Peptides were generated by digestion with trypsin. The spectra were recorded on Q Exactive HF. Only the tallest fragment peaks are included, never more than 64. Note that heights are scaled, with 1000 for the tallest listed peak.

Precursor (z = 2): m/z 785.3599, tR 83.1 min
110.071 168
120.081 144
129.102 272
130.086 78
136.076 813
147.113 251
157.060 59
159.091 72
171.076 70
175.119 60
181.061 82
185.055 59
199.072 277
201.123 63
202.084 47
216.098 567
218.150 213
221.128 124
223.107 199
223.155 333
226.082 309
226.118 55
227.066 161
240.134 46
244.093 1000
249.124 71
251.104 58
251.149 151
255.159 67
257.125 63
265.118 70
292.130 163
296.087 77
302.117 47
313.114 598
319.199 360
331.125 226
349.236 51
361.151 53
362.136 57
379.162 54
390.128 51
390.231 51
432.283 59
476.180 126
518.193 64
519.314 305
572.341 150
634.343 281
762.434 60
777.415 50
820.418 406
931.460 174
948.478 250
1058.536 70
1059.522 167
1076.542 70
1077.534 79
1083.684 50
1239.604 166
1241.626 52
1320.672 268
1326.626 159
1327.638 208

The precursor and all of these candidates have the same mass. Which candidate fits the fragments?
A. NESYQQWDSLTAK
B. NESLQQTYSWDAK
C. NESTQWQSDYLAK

Candidate A: NESYQQWDSLTAK.

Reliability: 99%
Interpreted peaks: 244.093 [b2], 136.076 [imm(Y)], 313.114 [b3-H2O], 216.098 [a2], 820.418 [y7], 319.199 [y3], 226.082 [b2-H2O], 519.314 [y5], 634.343 [y6], 129.102 [y1-H2O], 147.113 [y1], 948.478 [y8], 331.125 [b3], 218.150 [y2], 1327.638 [y11 M+1], 223.107 [int. SY-CO], 931.460 [y8-NH3], 1059.522 [y9-NH3], 1239.604 [y10], 292.130 [int. YQ], 227.066 [b2-NH3], 1326.626 [y11], 476.180 [b4-H2O], 130.086 [y1-NH3], 159.091 [imm(W)], 1076.542 [y9], 1058.536 [y9-H2O], 201.123 [y2-NH3], 257.125 [int. QQ], 432.283 [y4], 251.104 [int. SY], 379.162 [int. SYQ], 361.151 [int. SYQ-H2O]